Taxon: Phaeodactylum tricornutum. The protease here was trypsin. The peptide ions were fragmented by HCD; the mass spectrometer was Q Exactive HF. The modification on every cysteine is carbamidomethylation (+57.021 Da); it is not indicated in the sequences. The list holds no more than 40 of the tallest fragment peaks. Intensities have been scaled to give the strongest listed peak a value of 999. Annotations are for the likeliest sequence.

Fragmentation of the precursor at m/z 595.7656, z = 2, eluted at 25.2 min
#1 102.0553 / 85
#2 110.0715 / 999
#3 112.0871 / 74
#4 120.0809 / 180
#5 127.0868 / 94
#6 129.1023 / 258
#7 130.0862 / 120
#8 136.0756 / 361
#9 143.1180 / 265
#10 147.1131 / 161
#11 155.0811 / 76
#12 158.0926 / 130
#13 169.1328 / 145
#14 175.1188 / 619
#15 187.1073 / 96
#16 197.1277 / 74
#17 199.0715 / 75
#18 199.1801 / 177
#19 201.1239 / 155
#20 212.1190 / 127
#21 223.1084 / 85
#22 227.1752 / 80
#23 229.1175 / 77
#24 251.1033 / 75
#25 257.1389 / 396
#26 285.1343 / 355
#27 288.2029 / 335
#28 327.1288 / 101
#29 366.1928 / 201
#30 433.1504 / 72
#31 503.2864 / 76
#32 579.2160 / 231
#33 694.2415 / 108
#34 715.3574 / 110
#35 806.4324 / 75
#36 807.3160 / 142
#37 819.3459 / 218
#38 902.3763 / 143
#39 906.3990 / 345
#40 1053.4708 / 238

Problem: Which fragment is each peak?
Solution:
- 175.1188: y1+ +R
- 579.2160: y4+ +ECD
- 694.2415: y5+ +D
- 807.3160: y6+ +L
- 906.3990: y7+ +V
- 1053.4708: y8+ +F
- 285.1343: b2+ +HF
- 158.0926: y1-NH3+
- 433.1504: y3-NH3+
- 366.1928: b3-H2O+
- 257.1389: a2+
- 201.1239: int. LD-CO
- 229.1175: int. LD
- 102.0553: immonium E
- 110.0715: immonium H
- 112.0871: immonium R-NH3
- 120.0809: immonium F

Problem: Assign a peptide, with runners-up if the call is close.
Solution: HFVLDECDR, probability 99%

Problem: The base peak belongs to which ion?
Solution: The peak at m/z 110.0715 comes from immonium H, that is, the immonium ion of histidine.

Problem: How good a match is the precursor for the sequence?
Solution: m/z calculated: 595.7666. Resulting error: -1.6 ppm.

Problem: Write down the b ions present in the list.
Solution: b2.

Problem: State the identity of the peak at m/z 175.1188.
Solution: The annotation at m/z 175.1188 is y1+, which stands for the last residue (R), charge 1+.